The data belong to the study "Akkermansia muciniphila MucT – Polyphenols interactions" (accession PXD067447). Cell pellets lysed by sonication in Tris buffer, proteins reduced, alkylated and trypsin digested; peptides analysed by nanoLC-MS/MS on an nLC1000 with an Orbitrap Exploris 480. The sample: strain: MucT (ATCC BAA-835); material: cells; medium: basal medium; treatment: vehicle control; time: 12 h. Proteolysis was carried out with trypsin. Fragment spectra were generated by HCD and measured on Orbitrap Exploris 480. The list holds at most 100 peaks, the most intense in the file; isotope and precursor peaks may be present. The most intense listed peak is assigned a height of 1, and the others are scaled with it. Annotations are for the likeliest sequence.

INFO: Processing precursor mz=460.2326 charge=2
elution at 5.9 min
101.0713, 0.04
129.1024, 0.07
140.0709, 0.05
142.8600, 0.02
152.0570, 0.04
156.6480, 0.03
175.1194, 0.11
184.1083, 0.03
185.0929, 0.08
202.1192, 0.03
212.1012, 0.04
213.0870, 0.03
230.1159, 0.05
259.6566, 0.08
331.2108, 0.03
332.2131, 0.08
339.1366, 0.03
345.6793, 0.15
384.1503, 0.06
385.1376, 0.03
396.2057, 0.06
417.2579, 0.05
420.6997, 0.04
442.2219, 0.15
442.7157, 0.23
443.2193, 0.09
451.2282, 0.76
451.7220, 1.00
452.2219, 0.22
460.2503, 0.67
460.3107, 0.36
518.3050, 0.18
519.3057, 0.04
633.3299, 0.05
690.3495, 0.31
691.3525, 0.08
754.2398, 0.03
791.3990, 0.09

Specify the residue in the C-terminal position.
Arginine (R).

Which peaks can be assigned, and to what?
{"175.1194": "y1+", "417.2579": "y3+", "518.3050": "y4+", "259.6566": "y4++", "633.3299": "y5+", "690.3495": "y6+", "345.6793": "y6++", "791.3990": "y7+", "396.2057": "y7++", "230.1159": "b2+", "212.1012": "b2-H2O+", "213.0870": "b2-NH3+", "384.1503": "b4-H2O+", "385.1376": "b4-NH3+", "101.0713": "a1+", "202.1192": "a2+", "451.2282": "parent-H2O++", "451.7220": "parent-NH3++", "452.2219": "parent-NH3++ 13C", "519.3057": "y4+ 13C", "691.3525": "y6+ 13C"}

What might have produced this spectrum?
#1 QTGDTNKR, probability 99%

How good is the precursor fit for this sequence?
By calculation the m/z is 460.2332, which means an error of -1.4 ppm.

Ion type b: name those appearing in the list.
b2.